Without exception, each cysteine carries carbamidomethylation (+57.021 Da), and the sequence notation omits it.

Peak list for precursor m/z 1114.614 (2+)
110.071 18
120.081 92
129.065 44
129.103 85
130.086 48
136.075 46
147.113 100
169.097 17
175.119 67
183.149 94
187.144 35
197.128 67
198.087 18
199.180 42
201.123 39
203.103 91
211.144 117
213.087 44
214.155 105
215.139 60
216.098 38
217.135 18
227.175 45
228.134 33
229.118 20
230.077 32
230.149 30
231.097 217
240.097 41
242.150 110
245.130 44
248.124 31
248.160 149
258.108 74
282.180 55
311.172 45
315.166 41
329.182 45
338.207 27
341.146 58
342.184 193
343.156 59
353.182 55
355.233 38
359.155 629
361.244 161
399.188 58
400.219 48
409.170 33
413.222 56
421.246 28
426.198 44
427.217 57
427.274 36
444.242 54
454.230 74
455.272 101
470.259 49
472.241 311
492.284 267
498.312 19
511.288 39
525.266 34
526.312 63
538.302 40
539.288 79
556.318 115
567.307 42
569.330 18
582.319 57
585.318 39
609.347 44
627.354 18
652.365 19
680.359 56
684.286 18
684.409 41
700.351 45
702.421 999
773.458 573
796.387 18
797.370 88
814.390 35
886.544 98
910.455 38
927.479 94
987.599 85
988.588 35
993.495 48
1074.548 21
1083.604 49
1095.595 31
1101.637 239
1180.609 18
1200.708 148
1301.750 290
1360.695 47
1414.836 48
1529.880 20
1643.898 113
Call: TEQLLDNLTVNTIAPIMLTK, probability 0.99
Modified residues: none
Calculated monoisotopic mass: 2227.2134 Da
Matched intensity: 83%
Cleavages seen: 17 of 19
Residues whose order the peaks leave open: T1-E2, P15-I16
Matched peaks: {"147.113": "y1", "248.160": "y2", "361.244": "y3", "492.284": "y4", "702.421": "y6", "773.458": "y7", "886.544": "y8", "987.599": "y9", "1101.637": "y10", "1200.708": "y11", "1301.750": "y12", "1414.836": "y13", "1643.898": "y15", "231.097": "b2", "359.155": "b3", "472.241": "b4", "585.318": "b5", "700.351": "b6", "814.390": "b7", "927.479": "b8", "129.103": "y1-H2O", "130.086": "y1-NH3", "230.149": "y2-H2O", "684.409": "y6-H2O", "213.087": "b2-H2O", "341.146": "b3-H2O", "454.230": "b4-H2O", "567.307": "b5-H2O", "796.387": "b7-H2O", "797.370": "b7-NH3", "910.455": "b8-NH3", "203.103": "a2", "444.242": "a4", "169.097": "AP internal", "183.149": "PI-CO internal", "187.144": "LT-CO internal", "197.128": "LT-H2O internal", "198.087": "NT-H2O internal", "199.180": "LL-CO internal", "201.123": "TV internal", "211.144": "PI internal", "214.155": "QL-CO internal", "215.139": "LT internal", "216.098": "NT internal", "217.135": "IM-CO internal", "227.175": "LL internal", "228.134": "NL internal", "229.118": "LD internal", "230.077": "DN internal", "240.097": "EQ-H2O internal", "242.150": "QL internal", "245.130": "IM internal", "258.108": "EQ internal", "282.180": "IAP internal", "311.172": "NLT-H2O internal", "315.166": "TVN internal", "329.182": "NLT internal", "342.184": "PIM internal", "355.233": "QLL internal", "400.219": "NTIA internal", "413.222": "APIM internal", "455.272": "PIML internal", "470.259": "QLLD internal", "556.318": "PIMLT internal"}

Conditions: The study's record names Spodoptera frugiperda and Trichoplusia ni. Experimental condition: strain: Sf21; material: cells; extract: tryptic peptides, high pH reversed-phase prefractionated; method: MaxQuant Andromeda peak list, HCD FTMS. Proteolysis was carried out with trypsin. Charge deconvolution was applied to those fragments whose charge was readable.